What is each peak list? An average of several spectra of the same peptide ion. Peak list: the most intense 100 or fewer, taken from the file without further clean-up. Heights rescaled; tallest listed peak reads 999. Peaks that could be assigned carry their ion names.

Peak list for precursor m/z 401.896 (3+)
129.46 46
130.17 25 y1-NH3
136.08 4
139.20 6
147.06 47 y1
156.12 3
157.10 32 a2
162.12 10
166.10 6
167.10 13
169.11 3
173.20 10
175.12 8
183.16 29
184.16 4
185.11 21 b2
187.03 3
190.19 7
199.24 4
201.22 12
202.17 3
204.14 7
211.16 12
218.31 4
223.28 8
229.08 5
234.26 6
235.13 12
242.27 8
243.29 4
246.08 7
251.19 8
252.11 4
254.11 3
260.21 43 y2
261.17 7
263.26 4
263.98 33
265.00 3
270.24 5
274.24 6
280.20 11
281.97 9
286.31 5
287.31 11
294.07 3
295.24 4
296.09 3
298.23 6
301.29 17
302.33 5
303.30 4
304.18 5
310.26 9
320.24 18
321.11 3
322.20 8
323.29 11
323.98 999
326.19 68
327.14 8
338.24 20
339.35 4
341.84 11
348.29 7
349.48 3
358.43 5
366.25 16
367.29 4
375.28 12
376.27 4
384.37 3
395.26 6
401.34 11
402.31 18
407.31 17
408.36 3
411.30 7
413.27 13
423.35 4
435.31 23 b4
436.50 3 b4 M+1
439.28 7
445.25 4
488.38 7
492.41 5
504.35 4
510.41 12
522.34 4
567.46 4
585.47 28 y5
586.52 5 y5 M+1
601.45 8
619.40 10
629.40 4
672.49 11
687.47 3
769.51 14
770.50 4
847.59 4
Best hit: PSIHPSPIDLK, probability 90%
Mods: none | Elemental formula: C55H90N14O16 | Monoisotopic mass: 1202.6659 Da | Residues whose order the peaks leave open: P1-S2, I3-H4, P5-S6, P7-D9

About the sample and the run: The sample derives from Zea mays. MS/MS fragmentation: HCD. The fragment scans are low resolution (about ±0.5 m/z).